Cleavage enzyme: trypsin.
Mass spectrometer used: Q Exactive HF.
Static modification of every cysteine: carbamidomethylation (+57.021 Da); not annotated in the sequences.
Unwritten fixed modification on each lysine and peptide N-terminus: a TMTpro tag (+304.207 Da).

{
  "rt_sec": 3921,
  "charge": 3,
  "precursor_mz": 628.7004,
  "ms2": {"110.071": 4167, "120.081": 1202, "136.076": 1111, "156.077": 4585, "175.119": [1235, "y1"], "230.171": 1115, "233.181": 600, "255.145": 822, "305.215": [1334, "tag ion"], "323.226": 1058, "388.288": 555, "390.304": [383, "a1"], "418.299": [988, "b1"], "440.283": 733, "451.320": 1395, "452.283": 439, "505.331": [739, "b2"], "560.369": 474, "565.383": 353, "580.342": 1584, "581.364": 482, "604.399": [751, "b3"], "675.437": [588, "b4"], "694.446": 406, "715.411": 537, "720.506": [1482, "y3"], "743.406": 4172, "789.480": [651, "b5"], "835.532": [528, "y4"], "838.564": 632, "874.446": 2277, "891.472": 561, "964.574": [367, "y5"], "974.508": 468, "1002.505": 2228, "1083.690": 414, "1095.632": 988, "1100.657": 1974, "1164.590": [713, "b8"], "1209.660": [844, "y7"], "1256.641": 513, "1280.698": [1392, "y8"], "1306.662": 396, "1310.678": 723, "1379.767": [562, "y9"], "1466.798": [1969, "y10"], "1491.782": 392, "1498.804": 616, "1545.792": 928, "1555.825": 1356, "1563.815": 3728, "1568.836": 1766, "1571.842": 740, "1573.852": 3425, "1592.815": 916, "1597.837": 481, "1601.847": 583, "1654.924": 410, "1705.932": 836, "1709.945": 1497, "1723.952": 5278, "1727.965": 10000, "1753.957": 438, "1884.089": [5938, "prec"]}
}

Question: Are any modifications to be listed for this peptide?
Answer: None.

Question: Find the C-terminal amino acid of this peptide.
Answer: Arginine, R.

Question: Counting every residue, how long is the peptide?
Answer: 11 residues in total.

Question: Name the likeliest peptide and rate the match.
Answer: LSVANMEDLKR
Estimated confidence: 99%

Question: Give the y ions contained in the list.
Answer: y1, y3, y4, y5, y7, y8, y9 and y10.

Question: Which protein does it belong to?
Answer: Diacylglycerol lipase-beta (Daglb, P0C1S9), residues 500 to 510.